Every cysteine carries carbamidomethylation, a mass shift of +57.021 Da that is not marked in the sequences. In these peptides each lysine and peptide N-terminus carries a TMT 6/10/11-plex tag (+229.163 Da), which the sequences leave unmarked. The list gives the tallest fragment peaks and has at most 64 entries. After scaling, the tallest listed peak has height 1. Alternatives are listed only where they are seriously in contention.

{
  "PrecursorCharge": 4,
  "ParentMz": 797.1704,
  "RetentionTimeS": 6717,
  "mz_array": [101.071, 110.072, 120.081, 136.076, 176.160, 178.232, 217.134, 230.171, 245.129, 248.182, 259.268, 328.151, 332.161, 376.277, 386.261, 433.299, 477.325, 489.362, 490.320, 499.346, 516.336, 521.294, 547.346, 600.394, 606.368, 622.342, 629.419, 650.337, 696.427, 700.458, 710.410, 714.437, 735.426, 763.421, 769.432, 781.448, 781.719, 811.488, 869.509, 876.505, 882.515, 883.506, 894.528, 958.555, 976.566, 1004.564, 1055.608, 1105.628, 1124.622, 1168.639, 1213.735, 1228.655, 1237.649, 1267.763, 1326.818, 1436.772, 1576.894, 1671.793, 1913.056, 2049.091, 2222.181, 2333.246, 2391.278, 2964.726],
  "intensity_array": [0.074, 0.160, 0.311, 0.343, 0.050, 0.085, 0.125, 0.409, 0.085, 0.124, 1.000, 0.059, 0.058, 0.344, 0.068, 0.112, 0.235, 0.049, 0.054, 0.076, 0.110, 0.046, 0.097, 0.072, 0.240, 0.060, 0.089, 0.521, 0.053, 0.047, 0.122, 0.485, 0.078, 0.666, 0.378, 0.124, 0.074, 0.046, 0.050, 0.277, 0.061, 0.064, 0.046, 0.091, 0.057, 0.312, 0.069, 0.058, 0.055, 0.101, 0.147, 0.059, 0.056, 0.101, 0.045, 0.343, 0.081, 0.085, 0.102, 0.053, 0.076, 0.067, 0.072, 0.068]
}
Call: YAGELIQYPFSSSELFNQLYETK, 99%
Mods: only the fixed ones | Molecular formula: C143[13C]8H223N29[15N]2O44 | Monoisotopic mass: 3184.6374 Da | Matched intensity: 47% | Cleavages seen: 11 of 22 | Protein: Bifunctional oligoribonuclease and PAP phosphatase NrnA (nrnA, O34600) | Residues: 172-194 | Organism: Bacillus subtilis | Measured neutral mass: 3184.652 Da | Residues the ladder does not order: Y1-G3, Y8-F16, N17-Q18
Fragment ions:
- 763.421: b5
- 650.337: b4
- 230.171: intact tag
- 769.432: y4
- 376.277: y1
- 136.076: immonium Y
- 1004.564: b7
- 120.081: immonium F
- 876.505: b6
- 606.368: y3
- 477.325: y2
- 735.426: a5
- 101.071: immonium Q
- 882.515: y5
- 622.342: a4
- 332.161: PFS internal
- 976.566: a7
- 1124.622: y7
- 521.294: b3

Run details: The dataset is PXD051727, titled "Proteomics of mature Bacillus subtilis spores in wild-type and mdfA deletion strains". Source organism: Bacillus subtilis PY79. Recorded for this sample: strain: PY79; material: mature spores; extract: high pH reversed-phase peptide fraction; fraction: 6. Digested with trypsin. Measured on Orbitrap Fusion.